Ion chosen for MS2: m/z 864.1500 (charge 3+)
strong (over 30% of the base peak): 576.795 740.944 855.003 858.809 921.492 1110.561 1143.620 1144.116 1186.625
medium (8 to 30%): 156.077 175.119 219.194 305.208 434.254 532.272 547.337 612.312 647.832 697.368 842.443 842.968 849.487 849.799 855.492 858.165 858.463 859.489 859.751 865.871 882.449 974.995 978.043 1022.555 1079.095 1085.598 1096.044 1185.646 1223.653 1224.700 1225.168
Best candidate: (+304.21)-ELGYDLDTEK(+304.21)LNAVFVR, 90%
Formula: C103[13C]14H188N28[15N]2O35 | Protein's organism: Phaeodactylum tricornutum | Observed mass: 2589.428 Da | Order not fixed by the main ion series: G3-D5, L6-D7, T8-V14, F15-V16
What each peak is: y1 (175.119), y10++ (740.944), y12++ (855.003), y15++ (1022.555), y16++ (1079.095), b1 (434.254), b2 (547.337), b5 (882.449), b7 (1110.561), b14++ (1085.598)

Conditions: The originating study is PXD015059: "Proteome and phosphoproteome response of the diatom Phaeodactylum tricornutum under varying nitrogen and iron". The sample analysed here came from Phaeodactylum tricornutum. Conditions of this sample: material: cells. The sample was digested using trypsin. For these measurements the instrument was LTQ Orbitrap Velos.